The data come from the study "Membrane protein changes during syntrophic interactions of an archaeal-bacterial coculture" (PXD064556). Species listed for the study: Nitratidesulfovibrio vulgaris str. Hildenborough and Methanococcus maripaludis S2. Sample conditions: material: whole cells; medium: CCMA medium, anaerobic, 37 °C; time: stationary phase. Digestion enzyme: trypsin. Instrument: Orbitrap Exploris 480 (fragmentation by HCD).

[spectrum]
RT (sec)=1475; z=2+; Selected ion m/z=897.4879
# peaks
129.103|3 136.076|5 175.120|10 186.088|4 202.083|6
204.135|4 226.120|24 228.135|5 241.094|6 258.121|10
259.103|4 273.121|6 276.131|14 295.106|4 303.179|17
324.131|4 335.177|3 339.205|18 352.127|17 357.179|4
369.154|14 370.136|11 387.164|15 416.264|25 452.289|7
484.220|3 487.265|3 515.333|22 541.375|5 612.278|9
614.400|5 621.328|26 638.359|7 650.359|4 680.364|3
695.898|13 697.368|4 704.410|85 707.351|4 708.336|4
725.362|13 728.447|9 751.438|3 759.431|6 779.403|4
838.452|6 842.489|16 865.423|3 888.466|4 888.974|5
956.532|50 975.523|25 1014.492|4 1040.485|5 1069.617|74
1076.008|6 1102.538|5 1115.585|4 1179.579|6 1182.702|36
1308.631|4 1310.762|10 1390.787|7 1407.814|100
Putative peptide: GGSGQPQILNNNVVIQR (secure)
Modifications: none; Molecular formula: C75H128N26O25; Error: +3.8 ppm; Backbone bonds with an ion: 14 of 16; Observed mass: 1792.961 Da
Identified fragments:
mz,ion
175.120,y1
303.179,y2
416.264,y3
515.333,y4
614.400,y5
728.447,y6
842.489,y7
956.532,y8
1069.617,y9
1182.702,y10
1310.762,y11
1407.814,y12
704.410,y12^2
202.083,b3
259.103,b4
387.164,b5
484.220,b6
612.278,b7
725.362,b8
838.452,b9
1390.787,y12-17
695.898,y12-17^2
241.094,b4-18
369.154,b5-18
370.136,b5-17
707.351,b8-18
708.336,b8-17
697.368,a8
888.974,prec-17^2
186.088,int(GQ)
226.120,int(QP)
273.121,int(SGQ)
339.205,int(PQI)
452.289,int(PQIL)
Likely also present: LNEEEGM(ox)PVETTLMGK/2 at m/z 897.43, with y2 204.135, b2 228.135, y3 335.177, b3 357.179, y6 650.359, y7 779.403, y9 975.523, y11 1179.579, y12 1308.631